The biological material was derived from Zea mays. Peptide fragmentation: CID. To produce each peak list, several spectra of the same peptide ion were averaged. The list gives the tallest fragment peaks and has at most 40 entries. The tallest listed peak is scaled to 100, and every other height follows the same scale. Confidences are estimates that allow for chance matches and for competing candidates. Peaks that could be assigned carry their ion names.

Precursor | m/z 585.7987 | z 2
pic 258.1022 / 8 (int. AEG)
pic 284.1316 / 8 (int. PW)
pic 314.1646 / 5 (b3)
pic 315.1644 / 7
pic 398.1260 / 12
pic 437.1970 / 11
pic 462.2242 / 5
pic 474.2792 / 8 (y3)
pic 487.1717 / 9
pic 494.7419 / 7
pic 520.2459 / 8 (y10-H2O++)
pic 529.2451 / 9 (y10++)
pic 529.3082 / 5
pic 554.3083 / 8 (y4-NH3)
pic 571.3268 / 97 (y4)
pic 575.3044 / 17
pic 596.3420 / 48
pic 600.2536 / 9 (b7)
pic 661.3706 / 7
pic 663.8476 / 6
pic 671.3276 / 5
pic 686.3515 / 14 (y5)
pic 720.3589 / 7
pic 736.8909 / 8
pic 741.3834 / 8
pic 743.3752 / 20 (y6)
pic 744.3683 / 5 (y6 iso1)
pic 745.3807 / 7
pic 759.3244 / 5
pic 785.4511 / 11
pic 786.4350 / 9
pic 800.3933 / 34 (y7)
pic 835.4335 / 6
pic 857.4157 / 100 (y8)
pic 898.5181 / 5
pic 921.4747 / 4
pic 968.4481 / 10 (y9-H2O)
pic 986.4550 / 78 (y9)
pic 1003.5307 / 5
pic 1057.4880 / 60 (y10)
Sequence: IAEGGGDPWLR
Chance of being right: 0.99
Mods: none | Chemical formula: C52H79N15O16 | Calculated mass: 1169.5829 Da | Backbone bonds with an ion: 8 of 10 | Order not fixed by the main ion series: W9-R11